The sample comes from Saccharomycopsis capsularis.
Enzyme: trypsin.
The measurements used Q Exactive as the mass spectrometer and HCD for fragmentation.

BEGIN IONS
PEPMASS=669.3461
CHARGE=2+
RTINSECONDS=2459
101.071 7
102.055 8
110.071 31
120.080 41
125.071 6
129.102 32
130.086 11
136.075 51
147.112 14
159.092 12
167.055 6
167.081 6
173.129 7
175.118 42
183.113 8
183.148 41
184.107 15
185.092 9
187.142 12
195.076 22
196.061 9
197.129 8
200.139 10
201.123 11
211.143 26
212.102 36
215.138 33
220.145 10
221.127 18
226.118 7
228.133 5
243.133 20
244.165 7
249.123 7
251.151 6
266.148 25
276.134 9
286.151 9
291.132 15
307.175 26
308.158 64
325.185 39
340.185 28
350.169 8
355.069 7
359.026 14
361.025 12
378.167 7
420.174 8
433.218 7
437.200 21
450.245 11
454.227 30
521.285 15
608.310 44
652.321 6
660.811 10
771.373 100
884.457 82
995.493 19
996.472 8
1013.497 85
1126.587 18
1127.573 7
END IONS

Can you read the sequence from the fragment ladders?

A precursor at m/z 669.3461 with charge 2+ means a neutral mass of 1336.678 Da.

The y-ion series, read from the C-terminus, with a start of 19.018 (water plus a proton):
y1 175.118: +156.100 = R
y3 450.245: +275.127 = possibly F + Q, or K + M(+15.99)
y4 521.285: +71.040 = A
y5 608.310: +87.025 = S
y6 771.373: +163.063 = Y
y7 884.457: +113.084 = L/I
y8 1013.497: +129.040 = E
y9 1126.587: +113.090 = L/I
The last y ion falls 211.10 short of MH+, which corresponds to possibly N + P

The b-ion series, read from the N-terminus, with a start of 1.007 (one proton):
b2 212.102: +211.095 = possibly N + P
b3 325.185: +113.083 = L/I
b4 454.227: +129.042 = E

Combined: (211.095 Da)LELYSA(275.127 Da)R. These steps give only the mass of each gap. L = Leu or Ile.

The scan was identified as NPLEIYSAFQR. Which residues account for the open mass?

- NP: calculated 211.096, observed 211.095
- FQ: calculated 275.127, observed 275.127
Total: 1336.678 Da calculated, 1336.678 Da from the precursor.

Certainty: 0.99
Peak labels: 101.071 Imm-Q; 102.055 Imm-E; 120.080 Imm-F; 136.075 Imm-Y; 175.118 y1; 183.148 internal-PL-28; 184.107 a2; 195.076 b2-17; 211.143 internal-PL; 212.102 b2; 215.138 internal-LE-28; 243.133 internal-LE; 276.134 internal-FQ; 286.151 y2-17; 307.175 b3-18; 308.158 b3-17; 325.185 b3; 340.185 internal-PLE; 433.218 y3-17; 437.200 b4-17; 450.245 y3; 454.227 b4; 521.285 y4; 608.310 y5; 771.373 y6; 884.457 y7; 995.493 y8-18; 996.472 y8-17; 1013.497 y8; 1126.587 y9